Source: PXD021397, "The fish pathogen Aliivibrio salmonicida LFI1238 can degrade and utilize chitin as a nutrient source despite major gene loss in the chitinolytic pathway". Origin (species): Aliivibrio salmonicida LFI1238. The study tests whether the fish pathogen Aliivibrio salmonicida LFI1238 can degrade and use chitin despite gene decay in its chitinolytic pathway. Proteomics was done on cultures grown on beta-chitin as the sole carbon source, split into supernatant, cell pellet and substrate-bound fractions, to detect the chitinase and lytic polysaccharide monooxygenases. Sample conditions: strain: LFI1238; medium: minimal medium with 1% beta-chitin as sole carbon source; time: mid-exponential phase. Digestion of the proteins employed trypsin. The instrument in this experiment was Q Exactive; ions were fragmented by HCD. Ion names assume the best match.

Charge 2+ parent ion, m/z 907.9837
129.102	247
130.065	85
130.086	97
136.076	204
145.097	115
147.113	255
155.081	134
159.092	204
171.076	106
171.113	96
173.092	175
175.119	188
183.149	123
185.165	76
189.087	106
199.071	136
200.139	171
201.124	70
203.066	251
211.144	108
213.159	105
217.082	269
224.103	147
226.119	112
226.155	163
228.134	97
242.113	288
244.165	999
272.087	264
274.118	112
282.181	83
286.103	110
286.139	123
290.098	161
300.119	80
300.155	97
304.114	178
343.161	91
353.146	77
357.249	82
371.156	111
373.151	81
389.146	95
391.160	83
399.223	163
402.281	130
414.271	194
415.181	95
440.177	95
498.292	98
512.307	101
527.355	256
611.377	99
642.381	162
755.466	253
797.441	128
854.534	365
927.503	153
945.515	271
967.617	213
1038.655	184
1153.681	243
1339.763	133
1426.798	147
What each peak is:
147.113	y(1)
244.165	y(2)
357.249	y(3)
414.271	y(4)
527.355	y(5)
642.381	y(6)
755.466	y(7)
854.534	y(8)
967.617	y(9)
1038.655	y(10)
1153.681	y(11)
1339.763	y(12)
1426.798	y(13)
173.092	b(2)
129.102	y(1)-18
130.086	y(1)-17
226.155	y(2)-18
155.081	b(2)-18
242.113	b(3)-18
371.156	b(4)-18
145.097	a(2)
171.076	int(TS-18)
171.113	int(LG)
183.149	int(LP-28)
185.165	int(IV-28)
189.087	int(TS)
199.071	int(SE-18)
211.144	int(LP)
213.159	int(IV)
217.082	int(SE)
274.118	int(SW)
286.103	int(SES-18)
286.139	int(DLG)
300.155	int(DAI)
304.114	int(SES)
373.151	int(WDA)
389.146	int(SWD)
399.223	int(DAIV)
159.092	immonium W
Potential peptides:
  ATSESWDAIVLDLGLPK | 99%
Modified residues: none | Calculated mass: 1813.9462 Da | Precursor error: +3.7 ppm | Matched intensity: 68% | Cleavages seen: 14 of 16 | Protein match: Transcriptional regulator (VSAL_I1979, B6EH82) | Precursor neutral mass: 1813.953 Da | Residues the ladder does not order: A1-T2, S3-E4